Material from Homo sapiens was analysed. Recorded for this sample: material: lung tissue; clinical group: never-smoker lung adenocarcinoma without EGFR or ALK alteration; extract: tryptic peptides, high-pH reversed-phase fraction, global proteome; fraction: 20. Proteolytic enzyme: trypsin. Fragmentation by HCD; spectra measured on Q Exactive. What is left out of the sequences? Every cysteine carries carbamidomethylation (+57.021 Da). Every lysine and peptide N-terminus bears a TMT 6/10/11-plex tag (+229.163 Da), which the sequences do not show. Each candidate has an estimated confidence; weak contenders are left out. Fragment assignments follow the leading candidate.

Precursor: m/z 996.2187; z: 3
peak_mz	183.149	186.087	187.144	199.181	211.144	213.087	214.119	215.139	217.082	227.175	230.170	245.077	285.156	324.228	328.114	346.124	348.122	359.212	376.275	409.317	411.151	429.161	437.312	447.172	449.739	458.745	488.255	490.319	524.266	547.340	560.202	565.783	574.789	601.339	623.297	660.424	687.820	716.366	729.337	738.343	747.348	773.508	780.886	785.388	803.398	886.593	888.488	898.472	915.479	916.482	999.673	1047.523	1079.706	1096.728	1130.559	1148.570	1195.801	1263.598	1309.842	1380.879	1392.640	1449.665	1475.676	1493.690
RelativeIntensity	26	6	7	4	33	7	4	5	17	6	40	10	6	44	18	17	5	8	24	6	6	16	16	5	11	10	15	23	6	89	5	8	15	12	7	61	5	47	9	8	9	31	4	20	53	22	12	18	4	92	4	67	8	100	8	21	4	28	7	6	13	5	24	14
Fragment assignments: 183.149 internal-PI-CO, 186.087 internal-AN, 187.144 internal-TI-CO, 199.181 internal-IL-CO, 211.144 internal-PI, 214.119 internal-NV, 215.139 internal-TI, 217.082 internal-TD, 227.175 internal-IL, 230.170 intact tag, 245.077 internal-DE, 285.156 internal-ANV, 324.228 internal-PIL, 328.114 internal-TDE-H2O, 346.124 internal-TDE, 348.122 internal-MTD, 359.212 b1, 376.275 y1, 437.312 internal-PILI, 447.172 internal-TDET, 488.255 b2, 490.319 y2, 547.340 y3, 601.339 b3, 660.424 y4, 716.366 b4, 773.508 y5, 785.388 b5-H2O, 803.398 b5, 886.593 y6, 888.488 a6, 898.472 b6-H2O, 916.482 b6, 999.673 y7, 1047.523 b7, 1079.706 y8-NH3, 1096.728 y8, 1130.559 b8-H2O, 1148.570 b8, 1195.801 y9, 1263.598 b9, 1309.842 y10, 1380.879 y11, 1392.640 b10, 1475.676 b11-H2O, 1493.690 b11
Match: EELDSLMTDETIANVPILILGNK
Conf.: confident, 99%
Also possible: none close
Mods: only the fixed ones
Calculated mass: 2985.6350 Da
Explained intensity: 89%
Backbone bonds with an ion: 22 of 22
Protein: Small COPII coat GTPase SAR1B (SAR1B, Q9Y6B6)
Location: 113-135
Protein's organism: Homo sapiens
Neutral mass: 2985.634 Da